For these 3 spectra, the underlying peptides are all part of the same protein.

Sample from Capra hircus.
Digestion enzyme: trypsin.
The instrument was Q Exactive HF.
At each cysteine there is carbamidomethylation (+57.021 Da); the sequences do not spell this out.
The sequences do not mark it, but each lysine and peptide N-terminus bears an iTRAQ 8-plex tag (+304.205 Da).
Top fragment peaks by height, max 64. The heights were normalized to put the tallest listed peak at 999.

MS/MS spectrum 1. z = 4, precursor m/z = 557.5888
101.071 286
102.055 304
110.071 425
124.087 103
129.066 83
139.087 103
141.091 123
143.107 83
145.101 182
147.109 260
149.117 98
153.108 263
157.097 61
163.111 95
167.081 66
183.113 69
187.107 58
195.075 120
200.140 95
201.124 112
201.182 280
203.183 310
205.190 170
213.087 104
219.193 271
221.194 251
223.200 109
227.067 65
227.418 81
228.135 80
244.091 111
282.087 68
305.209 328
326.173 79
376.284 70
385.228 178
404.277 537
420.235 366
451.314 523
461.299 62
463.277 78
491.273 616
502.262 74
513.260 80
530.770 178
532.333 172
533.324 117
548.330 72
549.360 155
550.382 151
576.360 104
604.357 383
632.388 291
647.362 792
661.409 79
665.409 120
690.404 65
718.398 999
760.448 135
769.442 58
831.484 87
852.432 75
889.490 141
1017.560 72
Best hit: VQDIEQLKDVK
Posterior probability: 0.99
Also possible: none close
Peak assignments: imm(Q) = 101.071, imm(E) = 102.055, cleaved tag = 305.209, a1 = 376.284, b1 = 404.277, y1 = 451.314, b2 = 532.333, y4²⁺ = 549.360, y2 = 550.382, b3 = 647.362, y6-NH3²⁺ = 661.409, y3 = 665.409, b4 = 760.448, b5 = 889.490, b6 = 1017.560

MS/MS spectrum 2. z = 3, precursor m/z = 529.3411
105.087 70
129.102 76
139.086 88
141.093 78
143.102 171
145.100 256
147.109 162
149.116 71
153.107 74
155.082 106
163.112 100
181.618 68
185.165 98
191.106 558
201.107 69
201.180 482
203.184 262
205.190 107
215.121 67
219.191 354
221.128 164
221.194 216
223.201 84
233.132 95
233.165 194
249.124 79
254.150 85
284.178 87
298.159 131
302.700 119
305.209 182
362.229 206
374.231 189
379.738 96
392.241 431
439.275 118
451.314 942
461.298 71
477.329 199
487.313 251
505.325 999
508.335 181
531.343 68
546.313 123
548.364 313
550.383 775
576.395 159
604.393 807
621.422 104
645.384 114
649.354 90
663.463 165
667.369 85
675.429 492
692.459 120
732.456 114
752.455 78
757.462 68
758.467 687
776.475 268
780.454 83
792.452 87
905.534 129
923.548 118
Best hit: SLVATFIVK
Posterior probability: 0.99
Also possible: none close
Peak assignments: cleaved tag = 305.209, b1 = 392.241, y1 = 451.314, a2 = 477.329, b2-H2O = 487.313, b2 = 505.325, y2 = 550.383, a3 = 576.395, b3 = 604.393, y3 = 663.463, b4 = 675.429, b5-H2O = 758.467, b5 = 776.475, b6-H2O = 905.534, b6 = 923.548

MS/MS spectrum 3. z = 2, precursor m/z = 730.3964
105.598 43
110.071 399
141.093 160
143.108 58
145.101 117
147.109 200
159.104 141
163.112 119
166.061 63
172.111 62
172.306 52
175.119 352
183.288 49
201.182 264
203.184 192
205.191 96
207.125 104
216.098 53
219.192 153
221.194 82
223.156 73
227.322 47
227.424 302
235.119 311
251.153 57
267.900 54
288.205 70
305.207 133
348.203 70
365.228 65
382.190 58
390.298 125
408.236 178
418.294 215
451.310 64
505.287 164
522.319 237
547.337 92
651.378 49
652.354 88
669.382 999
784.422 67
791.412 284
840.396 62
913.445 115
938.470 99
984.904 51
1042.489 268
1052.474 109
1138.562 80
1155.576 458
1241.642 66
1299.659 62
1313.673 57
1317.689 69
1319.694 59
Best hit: IEEDFPHIR
Posterior probability: 0.99
Also possible: none close
Peak assignments: imm(H) = 110.071, y1 = 175.119, internal PH-CO = 207.125, internal PH = 235.119, y2 = 288.205, internal PHI = 348.203, a1 = 390.298, y3-NH3 = 408.236, b1 = 418.294, y4-NH3 = 505.287, y4 = 522.319, b2 = 547.337, y5-NH3 = 652.354, y5 = 669.382, y6 = 784.422, b4 = 791.412, y7 = 913.445, b5 = 938.470, y8 = 1042.489

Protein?
PDS5 cohesin associated factor B (PDS5B, A0A452DTN3).

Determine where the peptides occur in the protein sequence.
IEEDFPHIR (699-707), SLVATFIVK (787-795), VQDIEQLKDVK (1008-1018).

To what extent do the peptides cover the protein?
Coverage = 29/1448 residues = 2%.